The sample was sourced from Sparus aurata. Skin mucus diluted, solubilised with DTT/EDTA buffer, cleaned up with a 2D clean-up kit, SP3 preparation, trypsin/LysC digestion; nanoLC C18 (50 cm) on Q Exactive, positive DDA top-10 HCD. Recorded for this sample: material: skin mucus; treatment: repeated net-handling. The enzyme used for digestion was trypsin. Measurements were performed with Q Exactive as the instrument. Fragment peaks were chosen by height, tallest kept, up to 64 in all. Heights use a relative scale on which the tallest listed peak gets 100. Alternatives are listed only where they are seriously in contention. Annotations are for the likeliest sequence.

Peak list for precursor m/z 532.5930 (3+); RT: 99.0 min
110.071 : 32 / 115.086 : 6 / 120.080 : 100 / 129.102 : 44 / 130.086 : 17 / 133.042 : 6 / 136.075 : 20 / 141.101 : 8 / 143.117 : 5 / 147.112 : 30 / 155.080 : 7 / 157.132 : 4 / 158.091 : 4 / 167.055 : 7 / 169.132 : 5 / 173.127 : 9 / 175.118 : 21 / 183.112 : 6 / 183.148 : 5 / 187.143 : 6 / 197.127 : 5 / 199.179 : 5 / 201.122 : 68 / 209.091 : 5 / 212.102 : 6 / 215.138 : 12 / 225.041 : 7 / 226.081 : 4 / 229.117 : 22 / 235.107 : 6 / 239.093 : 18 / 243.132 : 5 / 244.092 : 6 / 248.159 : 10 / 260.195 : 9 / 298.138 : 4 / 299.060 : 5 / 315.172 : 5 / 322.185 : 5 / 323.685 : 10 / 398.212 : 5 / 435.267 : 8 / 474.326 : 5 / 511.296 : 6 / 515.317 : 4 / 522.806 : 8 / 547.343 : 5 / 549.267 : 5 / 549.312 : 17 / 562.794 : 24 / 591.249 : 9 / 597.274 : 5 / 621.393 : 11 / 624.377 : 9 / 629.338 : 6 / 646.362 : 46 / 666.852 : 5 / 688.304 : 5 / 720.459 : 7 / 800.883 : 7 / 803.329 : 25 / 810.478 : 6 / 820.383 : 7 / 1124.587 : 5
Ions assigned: 175.118 [y_1] | 322.185 [y_2] | 435.267 [y_3] | 549.312 [y_4] | 646.362 [y_5] | 323.685 [y_5²⁺] | 688.304 [b_6] | 803.329 [b_7] | 158.091 [y_1-NH3] | 629.338 [y_5-NH3] | 315.172 [y_5-NH3²⁺] | 120.080 [immonium F] | 133.042 [immonium C(cam)]
Peptide call: KVNC[Carbamidomethyl]ADDFPNLFR
Estimated confidence: confident
Runners-up: none
Calculated monoisotopic mass: 1594.7562 Da; Precursor error: +0.6 ppm; Explained intensity: 32%; Backbone bonds with an ion: 7 of 12